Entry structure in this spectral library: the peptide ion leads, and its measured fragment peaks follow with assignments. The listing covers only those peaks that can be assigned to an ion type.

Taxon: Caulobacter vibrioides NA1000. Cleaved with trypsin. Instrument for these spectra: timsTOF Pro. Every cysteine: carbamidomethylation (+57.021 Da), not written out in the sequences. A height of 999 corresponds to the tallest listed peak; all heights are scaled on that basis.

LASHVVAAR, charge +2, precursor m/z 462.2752
515.329,999 <y5>
739.421,575 <y7>
416.262,492 <y4>
652.387,412 <y6>
923.546,408 <precursor>
405.735,298 <y8++>
381.224,229 <a4>
317.195,95 <y3>
810.458,81 <y8>
391.214,64 <b4-H2O>
480.290,59 <a5>
635.358,55 <y6-NH3>
453.268,50 <precursor-H2O++>
508.292,49 <b5>
361.206,43 <y7-H2O++>
721.420,36 <y7-H2O>
749.430,33 <b8>
300.165,33 <y3-NH3>
399.233,32 <y4-NH3>
409.223,31 <b4>
Confidence: very high, 99%